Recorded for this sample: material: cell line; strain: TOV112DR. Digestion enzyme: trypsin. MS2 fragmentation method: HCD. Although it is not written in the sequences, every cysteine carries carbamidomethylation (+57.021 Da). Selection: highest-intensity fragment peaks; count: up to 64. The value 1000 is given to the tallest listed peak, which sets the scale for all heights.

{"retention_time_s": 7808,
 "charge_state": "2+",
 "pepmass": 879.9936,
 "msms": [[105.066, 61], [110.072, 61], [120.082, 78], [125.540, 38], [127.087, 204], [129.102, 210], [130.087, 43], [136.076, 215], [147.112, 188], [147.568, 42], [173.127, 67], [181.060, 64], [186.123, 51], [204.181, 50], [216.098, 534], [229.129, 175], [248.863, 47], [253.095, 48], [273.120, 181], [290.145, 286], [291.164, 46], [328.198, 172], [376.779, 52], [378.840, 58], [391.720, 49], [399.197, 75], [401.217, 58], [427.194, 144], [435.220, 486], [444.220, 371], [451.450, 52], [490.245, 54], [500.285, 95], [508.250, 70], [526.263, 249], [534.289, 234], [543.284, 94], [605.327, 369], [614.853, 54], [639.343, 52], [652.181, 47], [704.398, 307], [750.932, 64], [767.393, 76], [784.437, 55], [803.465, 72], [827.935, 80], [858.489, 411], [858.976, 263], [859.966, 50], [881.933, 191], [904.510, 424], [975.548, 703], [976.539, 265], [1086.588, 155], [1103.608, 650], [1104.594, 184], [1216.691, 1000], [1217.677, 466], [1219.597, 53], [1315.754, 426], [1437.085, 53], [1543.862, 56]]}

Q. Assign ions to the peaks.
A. 1216.691 [y13] | 975.548 [y11] | 1103.608 [y12] | 216.098 [b2] | 435.220 [y5] | 1315.754 [y14] | 904.510 [y10] | 444.220 [b4] | 605.327 [y7] | 704.398 [y8] | 526.263 [b5-NH3] | 534.289 [y6] | 129.102 [y1-H2O] | 147.112 [y1] | 273.120 [b3] | 229.129 [internal GK[Carbamyl]] | 328.198 [internal GK[Carbamyl]V] | 1086.588 [y12-NH3] | 427.194 [b4-NH3] | 543.284 [b5] | 803.465 [y9] | 784.437 [b7] | 639.343 [b6-NH3] | 291.164 [y3] | 130.087 [y1-NH3]

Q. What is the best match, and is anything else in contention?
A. SQGK[Carbamyl]VLQATVVAVGSGSK
Confidence: 90%
Competing matches: [Carbamyl]-SQGKVLQATVVAVGSGSK (5%)